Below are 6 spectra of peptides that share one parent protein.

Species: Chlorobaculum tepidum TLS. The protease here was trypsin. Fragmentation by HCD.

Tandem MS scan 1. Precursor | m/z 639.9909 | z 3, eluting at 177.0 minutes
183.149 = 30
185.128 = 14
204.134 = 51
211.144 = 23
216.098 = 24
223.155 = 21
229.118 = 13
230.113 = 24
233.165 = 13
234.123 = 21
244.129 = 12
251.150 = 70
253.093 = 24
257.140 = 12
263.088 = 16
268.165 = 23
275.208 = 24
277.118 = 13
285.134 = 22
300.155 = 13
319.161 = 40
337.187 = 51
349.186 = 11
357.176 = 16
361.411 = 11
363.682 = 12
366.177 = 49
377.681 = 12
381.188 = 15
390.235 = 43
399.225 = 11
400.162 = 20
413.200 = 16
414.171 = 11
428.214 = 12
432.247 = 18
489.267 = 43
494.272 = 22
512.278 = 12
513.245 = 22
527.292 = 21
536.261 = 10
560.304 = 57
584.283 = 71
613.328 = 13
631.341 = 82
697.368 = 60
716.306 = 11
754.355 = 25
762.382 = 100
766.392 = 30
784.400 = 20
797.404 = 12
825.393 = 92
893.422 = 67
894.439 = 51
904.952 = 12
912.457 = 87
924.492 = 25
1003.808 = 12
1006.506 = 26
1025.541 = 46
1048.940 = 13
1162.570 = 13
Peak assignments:
204.134	y2 +GK
319.161	y3 +D
432.247	y4 +L
489.267	y5 +G
560.304	y6 +A
631.341	y7 +A
762.382	y8 +M
893.422	y9 +M
1006.506	y10 +L
285.134	b2 +FH
400.162	b3 +D
513.245	b4 +L
584.283	b5 +A
697.368	b6 +L
349.186	b6 2+
784.400	b7 +S
912.457	b8 +Q
1025.541	b9 +L
613.328	y7-H2O
766.392	b7-H2O
894.439	b8-H2O
257.140	a2
185.128	internal-LA
216.098	internal-SQ
229.118	internal-DL
253.093	internal-HD
263.088	internal-MM
300.155	internal-DLA
357.176	internal-AGLD
366.177	internal-HDL
Rank 1: FHDLALSQLMMAAGLDGK
Estimated probability: 0.99

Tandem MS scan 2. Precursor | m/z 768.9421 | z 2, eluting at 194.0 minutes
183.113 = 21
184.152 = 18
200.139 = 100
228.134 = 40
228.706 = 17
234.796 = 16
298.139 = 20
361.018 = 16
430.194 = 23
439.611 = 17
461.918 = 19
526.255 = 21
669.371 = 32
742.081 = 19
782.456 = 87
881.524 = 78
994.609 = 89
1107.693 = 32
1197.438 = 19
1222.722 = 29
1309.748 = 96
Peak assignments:
669.371	y5
782.456	y6 +I
881.524	y7 +V
994.609	y8 +L
1107.693	y9 +L
1222.722	y10 +D
1309.748	y11 +S
228.134	b2 +NL
430.194	b4 +SD
298.139	b3-NH3
526.255	b5-NH3
200.139	a2
Rank 1: NLSDLLVIYLFAR
Estimated probability: 0.99

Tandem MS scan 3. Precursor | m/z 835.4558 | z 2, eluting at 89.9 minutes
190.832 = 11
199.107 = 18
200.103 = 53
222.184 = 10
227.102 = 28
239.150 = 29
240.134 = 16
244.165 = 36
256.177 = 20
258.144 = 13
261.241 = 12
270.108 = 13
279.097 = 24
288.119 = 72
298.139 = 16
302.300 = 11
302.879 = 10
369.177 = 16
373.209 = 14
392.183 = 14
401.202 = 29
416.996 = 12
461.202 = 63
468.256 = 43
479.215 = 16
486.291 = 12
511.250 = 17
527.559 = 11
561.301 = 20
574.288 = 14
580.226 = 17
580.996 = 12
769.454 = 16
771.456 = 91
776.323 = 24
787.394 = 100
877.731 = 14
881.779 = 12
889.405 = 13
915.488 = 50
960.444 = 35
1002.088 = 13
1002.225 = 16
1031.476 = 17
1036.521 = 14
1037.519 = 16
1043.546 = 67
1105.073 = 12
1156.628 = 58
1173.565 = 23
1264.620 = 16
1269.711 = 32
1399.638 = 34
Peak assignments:
561.301	y5
787.394	y7 +PE
915.488	y8 +K
1043.546	y9 +Q
1156.628	y10 +L
1269.711	y11 +L
288.119	b3 +TGE
401.202	b4 +I
270.108	b3-H2O
373.209	a4
240.134	internal-VSA-H2O
258.144	internal-VSA
Rank 1: TGEILLQKPEVSAER
Estimated probability: 0.99

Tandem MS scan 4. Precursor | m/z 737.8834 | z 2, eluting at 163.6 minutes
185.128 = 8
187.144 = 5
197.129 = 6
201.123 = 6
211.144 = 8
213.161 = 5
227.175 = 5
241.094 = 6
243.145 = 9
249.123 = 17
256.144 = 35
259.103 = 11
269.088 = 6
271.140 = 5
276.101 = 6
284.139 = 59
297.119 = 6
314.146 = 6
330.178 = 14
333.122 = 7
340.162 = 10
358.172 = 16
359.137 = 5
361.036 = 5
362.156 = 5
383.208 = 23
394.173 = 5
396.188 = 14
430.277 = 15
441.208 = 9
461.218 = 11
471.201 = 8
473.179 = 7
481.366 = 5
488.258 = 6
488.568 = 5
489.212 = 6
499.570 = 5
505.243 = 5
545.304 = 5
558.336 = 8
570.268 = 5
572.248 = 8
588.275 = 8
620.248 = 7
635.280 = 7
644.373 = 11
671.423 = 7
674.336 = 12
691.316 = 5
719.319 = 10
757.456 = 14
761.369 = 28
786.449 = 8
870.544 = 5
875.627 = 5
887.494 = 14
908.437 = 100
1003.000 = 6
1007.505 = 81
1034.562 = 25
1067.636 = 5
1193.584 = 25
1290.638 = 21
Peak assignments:
488.258	y4
674.336	y5 +W
761.369	y6 +S
908.437	y7 +F
1007.505	y8 +V
1193.584	y9 +W
1290.638	y10 +P
185.128	b2 +AI
314.146	internal-NQA
383.208	internal-PWV
Rank 1: AIPWVFSWNQAR
Estimated probability: 0.99

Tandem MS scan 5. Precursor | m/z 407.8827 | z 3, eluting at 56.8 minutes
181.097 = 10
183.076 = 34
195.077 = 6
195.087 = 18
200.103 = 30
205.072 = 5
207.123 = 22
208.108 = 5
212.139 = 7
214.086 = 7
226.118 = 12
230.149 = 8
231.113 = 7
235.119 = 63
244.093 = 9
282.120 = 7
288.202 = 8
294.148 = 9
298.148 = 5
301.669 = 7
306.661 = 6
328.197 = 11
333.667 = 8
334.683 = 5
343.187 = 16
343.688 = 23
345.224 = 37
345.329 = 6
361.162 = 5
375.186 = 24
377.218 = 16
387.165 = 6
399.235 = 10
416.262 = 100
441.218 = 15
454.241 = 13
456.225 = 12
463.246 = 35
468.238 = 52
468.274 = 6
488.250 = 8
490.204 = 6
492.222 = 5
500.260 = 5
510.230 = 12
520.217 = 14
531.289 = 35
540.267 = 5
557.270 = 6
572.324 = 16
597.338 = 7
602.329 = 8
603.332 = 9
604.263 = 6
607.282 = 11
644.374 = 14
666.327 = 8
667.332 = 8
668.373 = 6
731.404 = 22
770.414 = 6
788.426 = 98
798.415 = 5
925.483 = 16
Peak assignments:
288.202	y2 +LR
345.224	y3 +G
416.262	y4 +A
531.289	y5 +D
644.374	y6 +L
731.404	y7 +S
788.426	y8 +G
925.483	y9 +H
463.246	y9 2+
200.103	b2 +AQ
328.197	y3-NH3
399.235	y4-NH3
770.414	y8-H2O
454.241	y9-H2O 2+
183.076	b2-NH3
195.087	internal-HG
207.123	internal-PH-CO
226.118	internal-QP
235.119	internal-PH
244.093	internal-DAG
282.120	internal-HGS
607.282	internal-PHGSLD
Rank 1: AQPHGSLDAGLR
Estimated probability: 0.99

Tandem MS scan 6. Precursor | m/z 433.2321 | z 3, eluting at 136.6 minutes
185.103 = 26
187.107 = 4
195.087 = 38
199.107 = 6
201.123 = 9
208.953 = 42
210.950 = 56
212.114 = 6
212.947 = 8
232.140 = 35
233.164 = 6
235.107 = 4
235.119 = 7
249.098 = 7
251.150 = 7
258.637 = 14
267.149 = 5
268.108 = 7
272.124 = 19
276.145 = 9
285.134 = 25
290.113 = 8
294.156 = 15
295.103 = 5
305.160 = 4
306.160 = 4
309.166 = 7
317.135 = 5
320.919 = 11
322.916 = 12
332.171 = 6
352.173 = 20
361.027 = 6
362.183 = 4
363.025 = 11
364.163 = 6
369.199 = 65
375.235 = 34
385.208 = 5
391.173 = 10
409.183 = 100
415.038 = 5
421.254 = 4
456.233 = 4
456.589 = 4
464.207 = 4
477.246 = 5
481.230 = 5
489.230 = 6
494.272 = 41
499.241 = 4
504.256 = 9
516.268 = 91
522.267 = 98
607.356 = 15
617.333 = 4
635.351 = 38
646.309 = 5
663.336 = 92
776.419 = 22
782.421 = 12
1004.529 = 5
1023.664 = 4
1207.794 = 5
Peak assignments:
232.140	y2 +GR
369.199	y3 +H
185.103	y3 2+
516.268	y4 +F
258.637	y4 2+
663.336	y5 +F
332.171	y5 2+
776.419	y6 +L
1004.529	y8 +DI
195.087	b2 +HG
294.156	b3 +V
409.183	b4 +D
522.267	b5 +I
635.351	b6 +L
782.421	b7 +F
352.173	y3-NH3
499.241	y4-NH3
646.309	y5-NH3
276.145	b3-H2O
391.173	b4-H2O
504.256	b5-H2O
494.272	a5
607.356	a6
272.124	internal-GVD
285.134	internal-FH
385.208	internal-GVDI
Rank 1: HGVDILFFHGR
Estimated probability: 0.99

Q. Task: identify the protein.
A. Phosphoenolpyruvate carboxylase (ppc, Q8KBZ2).

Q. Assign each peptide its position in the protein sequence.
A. TGEILLQKPEVSAER (180-194), FHDLALSQLMMAAGLDGK (404-421), NLSDLLVIYLFAR (488-500), HGVDILFFHGR (598-608), AQPHGSLDAGLR (625-636), AIPWVFSWNQAR (742-753).

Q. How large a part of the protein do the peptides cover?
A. 81 of 914 residues (9%).